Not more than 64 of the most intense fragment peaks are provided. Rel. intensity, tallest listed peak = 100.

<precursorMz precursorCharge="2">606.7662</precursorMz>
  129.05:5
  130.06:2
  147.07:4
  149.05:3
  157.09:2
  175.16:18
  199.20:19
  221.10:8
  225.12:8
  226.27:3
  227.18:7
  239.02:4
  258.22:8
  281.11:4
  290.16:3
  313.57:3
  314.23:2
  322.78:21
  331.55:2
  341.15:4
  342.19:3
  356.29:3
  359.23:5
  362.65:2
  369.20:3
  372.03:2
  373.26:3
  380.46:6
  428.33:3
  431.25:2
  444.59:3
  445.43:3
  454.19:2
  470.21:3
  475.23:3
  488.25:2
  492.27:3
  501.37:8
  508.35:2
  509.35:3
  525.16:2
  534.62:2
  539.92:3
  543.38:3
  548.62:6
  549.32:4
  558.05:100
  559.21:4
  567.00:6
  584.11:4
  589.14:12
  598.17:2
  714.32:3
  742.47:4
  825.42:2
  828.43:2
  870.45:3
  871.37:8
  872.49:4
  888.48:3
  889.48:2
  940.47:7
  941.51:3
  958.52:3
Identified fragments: 175.16 (y1), 199.20 (a2), 227.18 (b2), 258.22 (y4-H3PO4++), 290.16 (y2), 322.78 (y5-H3PO4++), 356.29 (b3), 359.23 (y3-H3PO4), 558.05 (precursor-H3PO4++), 742.47 (y5), 825.42 (b7-H3PO4), 888.48 (y7-H3PO4), 940.47 (b8-H3PO4), 941.51 (b8-H3PO4 iso1)
Sequence: LIEDERS(ph)DR 99%
Modified residues: phosphorylation on S7
Precursor error: -0.4 ppm
Intensity explained: 53%
Observed mass: 1211.518 Da

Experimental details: Sampled organism(s): Mus musculus. The mass spectrometer was Orbitrap Fusion Lumos. Expect fragment mass errors of up to 0.5 m/z.